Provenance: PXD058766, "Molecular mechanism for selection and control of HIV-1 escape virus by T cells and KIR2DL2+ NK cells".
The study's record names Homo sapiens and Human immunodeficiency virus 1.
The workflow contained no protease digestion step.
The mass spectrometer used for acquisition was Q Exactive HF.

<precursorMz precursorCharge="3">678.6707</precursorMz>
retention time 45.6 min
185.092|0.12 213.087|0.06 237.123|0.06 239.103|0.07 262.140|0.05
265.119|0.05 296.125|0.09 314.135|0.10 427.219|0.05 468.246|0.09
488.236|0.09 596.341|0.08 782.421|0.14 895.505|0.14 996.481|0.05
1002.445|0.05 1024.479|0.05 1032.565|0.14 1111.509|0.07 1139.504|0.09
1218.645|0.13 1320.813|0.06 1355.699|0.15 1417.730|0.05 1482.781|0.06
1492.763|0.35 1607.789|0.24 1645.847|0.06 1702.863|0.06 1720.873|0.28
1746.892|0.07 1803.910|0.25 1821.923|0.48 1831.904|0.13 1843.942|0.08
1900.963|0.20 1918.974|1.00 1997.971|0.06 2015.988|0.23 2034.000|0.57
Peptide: DPTLDHHWHLWKKTYG - 99%
PTMs: none | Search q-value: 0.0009 | From protein: Cathepsin S (CTSS, P25774) | Protein's organism: Homo sapiens | Neutral mass: 2032.990 Da | Order not fixed by the main ion series: K13-T14, Y15-G16
Peak assignments: {"185.09": "a2", "213.09": "b2", "237.12": "TY-CO internal", "239.10": "y2", "265.12": "TY internal", "296.13": "b3-H2O", "314.14": "b3", "427.22": "b4", "468.25": "y4", "596.34": "y5", "782.42": "y6", "895.51": "y7", "1002.45": "b8", "1032.57": "y8", "1111.51": "a9", "1139.50": "b9", "1218.65": "y9", "1355.70": "y10", "1492.76": "y11", "1607.79": "y12", "1702.86": "y13-H2O", "1720.87": "y13", "1803.91": "y14-H2O", "1821.92": "y14", "1900.96": "y15-H2O", "1918.97": "y15", "2034.00": "prec"}